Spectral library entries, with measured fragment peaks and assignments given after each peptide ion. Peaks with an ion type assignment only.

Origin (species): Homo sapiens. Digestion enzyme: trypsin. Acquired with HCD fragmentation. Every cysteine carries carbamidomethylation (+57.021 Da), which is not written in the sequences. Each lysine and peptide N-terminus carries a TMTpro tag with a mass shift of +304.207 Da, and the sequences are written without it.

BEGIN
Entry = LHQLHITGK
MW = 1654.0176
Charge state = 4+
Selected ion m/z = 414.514
# Ion m/z	RelativeIntensity	ion
110.071	100	Imm-H
223.155	6	int. LH-CO
251.149	2	int. LH
266.124	2	int. HQ
278.182	5	b2++
305.216	13	intact tag
311.857	1	b5+++
342.212	27	b3++
379.209	4	int. HQL
390.305	5	a1
398.754	6	b4++
418.299	21	b1
451.321	10	y1
467.283	4	b5++
508.342	21	y2
516.267	2	int. HQLH
527.363	3	a2
555.358	15	b2
609.390	16	y3
655.423	2	a3
683.416	13	b3
768.507	3	a4
796.500	15	b4
END
Estimated probability: 99%

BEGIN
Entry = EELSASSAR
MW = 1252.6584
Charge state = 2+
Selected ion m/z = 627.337
# Ion m/z	RelativeIntensity	ion
112.087	14	Imm-R-NH3
158.092	24	y1-NH3
175.119	100	y1
229.129	23	y2-NH3
246.155	10	y2
305.216	11	intact tag
316.161	14	y3-NH3
333.187	11	y3
403.192	6	y4-NH3
420.219	12	y4
434.258	28	b1
491.255	15	y5
563.301	38	b2
578.287	23	y6
618.331	18	prec-H2O++
676.384	28	b3
691.372	55	y7
745.406	18	b4-H2O
763.417	30	b4
816.445	6	b5-H2O
820.413	54	y8
834.452	20	b5
903.479	7	b6-H2O
921.481	15	b6
990.507	12	b7-H2O
1008.516	8	b7
END
Estimated probability: 99%

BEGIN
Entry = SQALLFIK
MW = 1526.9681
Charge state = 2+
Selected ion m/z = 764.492
# Ion m/z	RelativeIntensity	ion
120.081	17	Imm-F
305.215	28	intact tag
364.251	5	a1
392.247	25	b1
451.321	76	y1
492.310	6	a2
502.295	7	b2-H2O
520.305	32	b2
563.348	14	a3
564.404	37	y2
591.342	71	b3
676.430	16	a4
704.426	100	b4
711.472	48	y3
789.513	8	a5
817.510	92	b5
824.556	30	y4
936.582	11	a6
937.647	13	y5
964.578	55	b6
1008.680	8	y6
1077.662	22	b7
1136.736	5	y7
END
Estimated probability: 99%